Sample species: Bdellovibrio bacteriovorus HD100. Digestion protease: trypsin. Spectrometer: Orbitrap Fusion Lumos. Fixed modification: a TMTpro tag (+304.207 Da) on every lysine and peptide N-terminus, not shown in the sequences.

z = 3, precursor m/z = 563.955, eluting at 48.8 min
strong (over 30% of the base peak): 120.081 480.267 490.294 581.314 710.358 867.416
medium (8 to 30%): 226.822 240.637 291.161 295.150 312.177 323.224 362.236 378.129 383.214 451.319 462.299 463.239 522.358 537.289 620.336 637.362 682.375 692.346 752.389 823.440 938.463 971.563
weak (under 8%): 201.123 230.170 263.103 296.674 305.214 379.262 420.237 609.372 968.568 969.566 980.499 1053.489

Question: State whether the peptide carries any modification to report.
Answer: No.

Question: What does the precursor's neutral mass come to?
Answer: Neutral mass: 1688.843 Da; formula: (m/z − 1.00728) × 3.

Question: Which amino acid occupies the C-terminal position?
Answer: R (arginine).

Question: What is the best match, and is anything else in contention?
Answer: GQFDDLETPAHR, probability 0.99

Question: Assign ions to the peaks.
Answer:
867.416 → b5
490.294 → b2
480.267 → y4
710.358 → y6
581.314 → y5
120.081 → imm F
362.236 → b1
752.389 → b4
692.346 → y6-H2O
240.637 → y4^2
823.440 → y7
378.129 → int. FDD
637.362 → b3
463.239 → y4-NH3
383.214 → y3
462.299 → a2
312.177 → y2
620.336 → b3-NH3
938.463 → y8
291.161 → y5^2
295.150 → y2-NH3
263.103 → int. FD
980.499 → b6
305.214 → tag ion
609.372 → a3
1053.489 → y9

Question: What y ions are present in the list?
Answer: y2, y3, y4, y5, y6, y7, y8 and y9.